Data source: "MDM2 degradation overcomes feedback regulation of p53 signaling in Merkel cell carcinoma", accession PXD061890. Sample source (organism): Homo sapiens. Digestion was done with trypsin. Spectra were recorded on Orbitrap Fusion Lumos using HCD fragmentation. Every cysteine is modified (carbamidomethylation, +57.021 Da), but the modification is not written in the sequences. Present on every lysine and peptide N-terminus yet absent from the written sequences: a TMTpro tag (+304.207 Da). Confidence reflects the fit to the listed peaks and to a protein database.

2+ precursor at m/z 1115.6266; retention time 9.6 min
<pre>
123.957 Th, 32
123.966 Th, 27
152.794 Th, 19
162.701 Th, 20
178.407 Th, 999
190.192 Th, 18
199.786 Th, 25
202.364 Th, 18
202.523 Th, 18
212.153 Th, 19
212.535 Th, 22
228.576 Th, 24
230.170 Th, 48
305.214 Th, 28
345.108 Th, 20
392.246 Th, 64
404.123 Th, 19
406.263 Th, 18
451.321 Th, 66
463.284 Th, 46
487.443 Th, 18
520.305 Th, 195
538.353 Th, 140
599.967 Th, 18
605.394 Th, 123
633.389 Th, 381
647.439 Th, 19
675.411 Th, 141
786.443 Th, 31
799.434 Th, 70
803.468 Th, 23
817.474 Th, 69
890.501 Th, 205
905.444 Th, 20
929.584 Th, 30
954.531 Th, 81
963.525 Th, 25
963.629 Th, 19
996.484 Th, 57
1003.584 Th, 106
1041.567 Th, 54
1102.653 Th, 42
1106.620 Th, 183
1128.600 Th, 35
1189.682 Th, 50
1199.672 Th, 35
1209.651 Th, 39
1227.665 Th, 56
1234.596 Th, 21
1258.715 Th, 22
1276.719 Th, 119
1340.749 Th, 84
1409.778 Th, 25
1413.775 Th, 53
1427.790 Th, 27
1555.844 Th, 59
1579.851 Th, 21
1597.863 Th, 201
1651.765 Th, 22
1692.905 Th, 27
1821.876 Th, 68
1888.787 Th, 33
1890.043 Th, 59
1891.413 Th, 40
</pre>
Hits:
1. SAGLPSHSSVISQHSK, 99%
Bond coverage: 14 of 15
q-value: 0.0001
Protein match: Alpha-ketoglutarate dehydrogenase component 4 (KGD4, P82909)
Location: 42-57
Measured neutral mass: 2229.239 Da
Labelled peaks: {"451.321": "y1+", "538.353": "y2+", "675.411": "y3+", "803.468": "y4+", "890.501": "y5+", "1003.584": "y6+", "1102.653": "y7+", "1189.682": "y8+", "1276.719": "y9+", "1413.775": "y10+", "1597.863": "y12+", "799.434": "y12++", "392.246": "b1+", "463.284": "b2+", "520.305": "b3+", "633.389": "b4+", "817.474": "b6+", "954.531": "b7+", "1041.567": "b8+", "1128.600": "b9+", "1227.665": "b10+", "1340.749": "b11+", "1427.790": "b12+", "1555.844": "b13+", "1692.905": "b14+", "786.443": "y4-NH3+", "1258.715": "y9-H2O+", "1579.851": "y12-H2O+", "1209.651": "b10-H2O+", "1409.778": "b12-H2O+", "605.394": "a4+", "1199.672": "a10+", "1106.620": "p-H2O++", "305.214": "cleaved tag"}